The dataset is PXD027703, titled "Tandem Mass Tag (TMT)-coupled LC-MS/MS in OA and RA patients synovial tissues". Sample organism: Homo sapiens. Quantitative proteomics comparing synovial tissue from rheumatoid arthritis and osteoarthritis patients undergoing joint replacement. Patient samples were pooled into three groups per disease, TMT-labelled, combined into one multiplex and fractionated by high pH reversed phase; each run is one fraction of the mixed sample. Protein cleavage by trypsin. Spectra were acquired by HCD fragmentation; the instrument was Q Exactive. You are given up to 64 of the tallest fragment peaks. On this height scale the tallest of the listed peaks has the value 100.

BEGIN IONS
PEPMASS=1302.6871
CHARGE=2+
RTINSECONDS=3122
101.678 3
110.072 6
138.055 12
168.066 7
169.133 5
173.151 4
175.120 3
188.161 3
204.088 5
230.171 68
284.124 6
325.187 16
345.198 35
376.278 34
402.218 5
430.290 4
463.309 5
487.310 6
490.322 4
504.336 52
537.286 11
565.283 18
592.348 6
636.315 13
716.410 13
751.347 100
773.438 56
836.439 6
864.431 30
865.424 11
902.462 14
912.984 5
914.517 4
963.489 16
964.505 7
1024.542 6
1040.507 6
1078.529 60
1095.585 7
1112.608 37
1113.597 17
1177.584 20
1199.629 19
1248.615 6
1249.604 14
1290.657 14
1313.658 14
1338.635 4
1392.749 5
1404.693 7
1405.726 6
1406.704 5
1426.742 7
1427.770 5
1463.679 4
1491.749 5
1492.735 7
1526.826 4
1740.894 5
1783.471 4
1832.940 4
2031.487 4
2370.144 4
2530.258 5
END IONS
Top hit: [+229.1629]-DGYADIVDVLN[+0.9840]SPLEGPDQK[+229.1629]
Match probability: 98%
Formula: C109[13C]8H184N24[15N]2O40
Share of listed intensity explained: 74%
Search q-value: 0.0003
Neutral mass: 2603.360 Da
Ions assigned: 376.278: y1 +K[+229.1629]; 504.336: y2 +Q; 716.410: y4 +PD; 773.438: y5 +G; 902.462: y6 +E; 1112.608: y8 +PL; 1199.629: y9 +S; 1427.770: y11 +LN[+0.9840]; 1526.826: y12 +V; 1740.894: y14 +VD; 345.198: b1 +[+229.1629]-D; 402.218: b2 +G; 565.283: b3 +Y; 636.315: b4 +A; 751.347: b5 +D; 864.431: b6 +I; 963.489: b7 +V; 1078.529: b8 +D; 1177.584: b9 +V; 1290.657: b10 +L; 1405.726: b11 +N[+0.9840]; 1492.735: b12 +S; 487.310: y2-NH3; 1095.585: y8-NH3; 537.286: a3; 836.439: a6; 284.124: EGP internal; 230.171: whole tag